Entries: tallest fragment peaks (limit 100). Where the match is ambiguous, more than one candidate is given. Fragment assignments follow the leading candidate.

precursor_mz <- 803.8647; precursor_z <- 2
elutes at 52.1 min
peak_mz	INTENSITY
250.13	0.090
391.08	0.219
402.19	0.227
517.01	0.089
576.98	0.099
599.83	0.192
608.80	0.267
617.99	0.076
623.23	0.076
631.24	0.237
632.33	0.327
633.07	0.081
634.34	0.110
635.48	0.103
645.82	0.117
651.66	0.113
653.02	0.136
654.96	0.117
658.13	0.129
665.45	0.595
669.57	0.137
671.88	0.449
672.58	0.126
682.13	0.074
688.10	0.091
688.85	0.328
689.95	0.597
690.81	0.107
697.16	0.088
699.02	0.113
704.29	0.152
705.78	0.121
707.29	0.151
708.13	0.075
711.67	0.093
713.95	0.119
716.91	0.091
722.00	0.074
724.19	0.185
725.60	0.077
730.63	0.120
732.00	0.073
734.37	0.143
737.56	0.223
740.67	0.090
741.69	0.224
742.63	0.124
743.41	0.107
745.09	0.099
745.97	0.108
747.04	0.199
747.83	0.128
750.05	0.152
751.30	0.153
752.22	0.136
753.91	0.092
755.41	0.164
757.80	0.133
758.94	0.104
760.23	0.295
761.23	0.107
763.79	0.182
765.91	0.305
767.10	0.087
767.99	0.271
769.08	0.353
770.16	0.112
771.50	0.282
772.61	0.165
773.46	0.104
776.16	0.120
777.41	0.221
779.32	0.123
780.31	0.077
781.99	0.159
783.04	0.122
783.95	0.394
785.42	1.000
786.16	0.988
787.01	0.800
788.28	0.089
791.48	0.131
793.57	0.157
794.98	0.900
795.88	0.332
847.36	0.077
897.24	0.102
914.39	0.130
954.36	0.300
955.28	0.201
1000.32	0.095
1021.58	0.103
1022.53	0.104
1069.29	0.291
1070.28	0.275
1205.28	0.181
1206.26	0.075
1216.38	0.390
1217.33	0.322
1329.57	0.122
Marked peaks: 402.19 is y3 | 631.24 is y5 | 760.23 is y6 | 897.24 is y7 | 954.36 is y8 | 1069.29 is y9 | 1216.38 is y10 | 608.80 is y10 2+ | 1329.57 is y11 | 665.45 is y11 2+ | 391.08 is b3 | 847.36 is b7 | 250.13 is a2 | 682.13 is a6 | 794.98 is prec-H2O 2+ | 761.23 is y6 isotope | 955.28 is y8 isotope | 1217.33 is y10 isotope
Candidate peptides:
1) NYIFDGHENDNIR [high, 99%]
Intensity explained: 24% | Bond coverage: 8 of 12 | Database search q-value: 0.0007 | Measured neutral mass: 1605.715 Da | Stretches of unproven order: N1-Y2, N9-D10, N11-R13

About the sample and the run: Biological source: Pieris rapae rapae. Enzyme used for proteolysis: trypsin. Instrument used: Orbitrap Fusion Lumos. Fragmentation used: CID. Low-resolution MS/MS; allow 0.5 m/z on fragment masses.